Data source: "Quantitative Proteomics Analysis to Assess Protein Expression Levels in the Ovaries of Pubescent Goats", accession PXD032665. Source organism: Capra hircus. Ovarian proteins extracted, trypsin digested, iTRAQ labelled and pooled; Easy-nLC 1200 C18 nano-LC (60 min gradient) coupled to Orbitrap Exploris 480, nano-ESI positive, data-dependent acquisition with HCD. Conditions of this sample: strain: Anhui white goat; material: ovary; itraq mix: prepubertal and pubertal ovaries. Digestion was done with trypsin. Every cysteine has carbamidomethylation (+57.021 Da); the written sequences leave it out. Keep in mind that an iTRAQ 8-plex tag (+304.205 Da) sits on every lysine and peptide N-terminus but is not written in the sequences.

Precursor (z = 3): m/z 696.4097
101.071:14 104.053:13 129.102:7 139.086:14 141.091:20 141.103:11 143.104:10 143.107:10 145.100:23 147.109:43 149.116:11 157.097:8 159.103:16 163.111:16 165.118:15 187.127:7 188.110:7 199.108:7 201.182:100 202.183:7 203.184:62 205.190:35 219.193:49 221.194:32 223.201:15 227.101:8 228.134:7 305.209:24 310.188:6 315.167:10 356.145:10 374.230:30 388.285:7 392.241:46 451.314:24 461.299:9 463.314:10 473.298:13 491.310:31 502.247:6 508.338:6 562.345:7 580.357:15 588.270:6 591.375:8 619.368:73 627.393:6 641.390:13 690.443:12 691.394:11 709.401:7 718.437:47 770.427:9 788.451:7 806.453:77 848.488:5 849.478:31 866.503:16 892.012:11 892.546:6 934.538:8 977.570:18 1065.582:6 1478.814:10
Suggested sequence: SVQVMKPEEK 0.99
Theoretical neutral mass: 2086.2224 Da
Share of listed intensity explained: 41%
Backbone bonds with an ion: 9 of 9
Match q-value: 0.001
Stretches of unproven order: none
Fragment ions: 101.071 -> imm Q; 104.053 -> imm M; 305.209 -> intact tag; 356.145 -> int(PEE); 392.241 -> b(1)+; 451.314 -> y(1)+; 463.314 -> a(2)+; 473.298 -> b(2)-H2O+; 491.310 -> b(2)+; 562.345 -> y(2)-H2O+; 580.357 -> y(2)+; 591.375 -> a(3)+; 619.368 -> b(3)+; 641.390 -> b(6)++; 690.443 -> a(4)+; 691.394 -> y(3)-H2O+; 709.401 -> y(3)+; 718.437 -> b(4)+; 788.451 -> y(4)-H2O+; 806.453 -> y(4)+; 848.488 -> y(9)++; 849.478 -> b(5)+